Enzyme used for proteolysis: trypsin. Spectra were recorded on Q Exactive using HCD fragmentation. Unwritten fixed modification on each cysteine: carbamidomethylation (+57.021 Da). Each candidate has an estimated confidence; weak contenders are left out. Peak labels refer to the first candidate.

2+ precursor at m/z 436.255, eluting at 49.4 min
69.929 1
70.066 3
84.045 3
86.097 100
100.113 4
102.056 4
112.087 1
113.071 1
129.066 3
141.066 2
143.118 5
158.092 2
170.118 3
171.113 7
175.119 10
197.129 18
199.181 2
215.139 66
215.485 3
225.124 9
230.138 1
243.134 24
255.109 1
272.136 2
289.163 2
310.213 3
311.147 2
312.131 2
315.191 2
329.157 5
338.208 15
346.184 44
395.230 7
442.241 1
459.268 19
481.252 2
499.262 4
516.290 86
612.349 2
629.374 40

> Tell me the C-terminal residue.
R, that is, arginine.

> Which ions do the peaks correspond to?
84.045 imm. E-H2O; 86.097 imm. L/I; 102.056 a1; 112.087 imm. R-NH3; 143.118 LG-CO internal; 158.092 y1-NH3; 171.113 LG internal; 175.119 y1; 215.139 a2; 225.124 b2-H2O; 230.138 y4²⁺; 243.134 b2; 272.136 y2-NH3; 289.163 y2; 315.191 y6²⁺; 329.157 y3-NH3; 338.208 b3-H2O; 346.184 y3; 395.230 b4-H2O; 442.241 y4-NH3; 459.268 y4; 499.262 y5-NH3; 516.290 y5; 612.349 y6-NH3; 629.374 y6

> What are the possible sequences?
ELLGLGNR
Estimated confidence: near certain

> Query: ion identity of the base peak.
mz=86.097; ion=imm. L/I; description=the immonium ion of leucine or isoleucine

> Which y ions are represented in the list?
y1, y2, y3, y4, y5 and y6.